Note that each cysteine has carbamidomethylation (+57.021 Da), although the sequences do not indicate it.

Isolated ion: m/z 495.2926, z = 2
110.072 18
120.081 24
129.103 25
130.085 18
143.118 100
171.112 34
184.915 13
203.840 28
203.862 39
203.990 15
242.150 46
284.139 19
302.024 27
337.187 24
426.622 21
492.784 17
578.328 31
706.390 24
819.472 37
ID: GLLQLQW[+3.9949]K, high
Chemical formula: C46H76N12O12
Theoretical neutral mass: 988.5706 Da
Mass error: +0.1 ppm
Intensity explained: 60%
Bond coverage: 4 of 7
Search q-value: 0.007
Source protein: Mitochondrial import receptor subunit TOM70 (TOMM70, O94826)
Taxon: Homo sapiens
Measured neutral mass: 988.571 Da
Peak identities: 129.103: y1-H2O; 130.085: y1-NH3; 143.118: a2; 171.112: b2; 242.150: int LQ; 337.187: y2; 578.328: y4; 706.390: y5; 819.472: y6

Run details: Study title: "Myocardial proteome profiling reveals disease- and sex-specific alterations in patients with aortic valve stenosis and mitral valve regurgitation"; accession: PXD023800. organism=Homo sapiens. Experimental condition: run type: pooled QC; method: Q Exactive HF-X, label-free data-dependent acquisition, unfractionated. The proteins had been digested by trypsin. How were the ions fragmented? By HCD.